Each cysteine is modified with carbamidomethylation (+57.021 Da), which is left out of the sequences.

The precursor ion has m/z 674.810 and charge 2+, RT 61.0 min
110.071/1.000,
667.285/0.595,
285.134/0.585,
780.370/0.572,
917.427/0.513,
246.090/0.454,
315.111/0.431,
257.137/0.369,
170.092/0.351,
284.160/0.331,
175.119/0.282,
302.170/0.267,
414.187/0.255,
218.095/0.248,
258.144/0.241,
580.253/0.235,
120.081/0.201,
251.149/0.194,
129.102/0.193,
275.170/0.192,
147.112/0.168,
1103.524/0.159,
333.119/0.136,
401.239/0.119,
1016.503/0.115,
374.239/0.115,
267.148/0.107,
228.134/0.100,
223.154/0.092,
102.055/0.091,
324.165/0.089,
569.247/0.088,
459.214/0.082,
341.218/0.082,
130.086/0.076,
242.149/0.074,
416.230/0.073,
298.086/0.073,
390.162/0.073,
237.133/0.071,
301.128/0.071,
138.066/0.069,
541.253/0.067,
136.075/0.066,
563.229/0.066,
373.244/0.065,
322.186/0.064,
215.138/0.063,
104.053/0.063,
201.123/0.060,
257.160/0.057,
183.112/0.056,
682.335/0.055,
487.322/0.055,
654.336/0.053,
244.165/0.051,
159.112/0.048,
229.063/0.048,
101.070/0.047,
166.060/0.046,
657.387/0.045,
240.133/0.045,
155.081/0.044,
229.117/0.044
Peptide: no reliable match
Neutral mass: 1347.605 Da

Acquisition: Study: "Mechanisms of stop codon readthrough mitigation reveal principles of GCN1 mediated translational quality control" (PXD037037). The study covers Caenorhabditis elegans and Homo sapiens. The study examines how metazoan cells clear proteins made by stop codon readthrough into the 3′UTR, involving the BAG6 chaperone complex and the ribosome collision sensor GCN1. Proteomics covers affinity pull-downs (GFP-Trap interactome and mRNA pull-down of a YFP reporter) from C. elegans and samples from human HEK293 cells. The digest was prepared with trypsin. The peptide ions were fragmented by HCD; the mass spectrometer was Q Exactive HF.